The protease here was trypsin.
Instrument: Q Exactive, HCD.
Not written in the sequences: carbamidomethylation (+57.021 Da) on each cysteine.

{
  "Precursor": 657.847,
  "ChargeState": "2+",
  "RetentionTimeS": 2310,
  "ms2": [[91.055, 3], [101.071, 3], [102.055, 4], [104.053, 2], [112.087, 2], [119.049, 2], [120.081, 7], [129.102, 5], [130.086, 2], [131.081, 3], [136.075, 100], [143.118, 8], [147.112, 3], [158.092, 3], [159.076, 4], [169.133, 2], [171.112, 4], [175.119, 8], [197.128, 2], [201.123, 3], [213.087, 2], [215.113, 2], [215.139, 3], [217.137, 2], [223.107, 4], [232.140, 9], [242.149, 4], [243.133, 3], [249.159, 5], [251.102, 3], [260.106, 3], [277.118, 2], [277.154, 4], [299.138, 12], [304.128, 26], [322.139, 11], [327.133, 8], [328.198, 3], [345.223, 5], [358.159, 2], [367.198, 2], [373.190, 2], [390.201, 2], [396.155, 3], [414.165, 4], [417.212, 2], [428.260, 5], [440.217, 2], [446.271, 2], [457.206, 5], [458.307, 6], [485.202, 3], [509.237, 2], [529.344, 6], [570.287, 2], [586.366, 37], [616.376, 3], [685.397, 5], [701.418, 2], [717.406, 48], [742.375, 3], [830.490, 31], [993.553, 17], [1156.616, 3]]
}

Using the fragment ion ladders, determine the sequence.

For precursor m/z 657.847 and charge 2+: neutral mass 1313.679 Da.

From a start of water plus a proton (19.018), the y ions read from the C-terminal end:
y1 175.119: +156.101 = R
y2 232.140: +57.021 = G
y3 345.223: +113.083 = L/I
y4 458.307: +113.084 = L/I
y5 529.344: +71.037 = A
y6 586.366: +57.022 = G
y7 717.406: +131.040 = M
y8 830.490: +113.084 = L/I
y9 993.553: +163.063 = Y
y10 1156.616: +163.063 = Y
Difference between MH+ and the last y ion: 158.07 = tentatively A + S, or G + T, order unknown

Starting from a proton (1.007), the b series reads from the N-terminus:
b2 159.076: +158.069 = tentatively A + S, or G + T, order unknown
b3 322.139: +163.063 = Y
b4 485.202: +163.063 = Y

Together the steps give <158.069>YYLMGALLGR, with each open stretch written as its mass. Mass does not tell L from I, so L stands for either.

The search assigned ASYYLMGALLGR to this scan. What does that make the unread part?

158.069 Da is AS, whose residues add up to 158.069.
Calculated mass 1313.680 Da; observed 1313.679 Da.

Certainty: very high, 99%
Annotation: imm. M (104.053) | imm. R-NH3 (112.087) | a2 (131.081) | imm. Y (136.075) | int. LG-CO (143.118) | y1-NH3 (158.092) | b2 (159.076) | int. LG (171.112) | y1 (175.119) | y2-NH3 (215.113) | int. SY-CO (223.107) | y2 (232.140) | int. GAL (242.149) | int. YL-CO (249.159) | int. SY (251.102) | int. MGA (260.106) | int. YL (277.154) | int. YY-CO (299.138) | b3-H2O (304.128) | b3 (322.139) | int. YY (327.133) | y3-NH3 (328.198) | y3 (345.223) | int. LMGA (373.190) | int. SYY-H2O (396.155) | int. SYY (414.165) | int. YYL (440.217) | a4 (457.206) | y4 (458.307) | b4 (485.202) | y5 (529.344) | y6 (586.366) | y7 (717.406) | y8 (830.490) | y9 (993.553) | y10 (1156.616)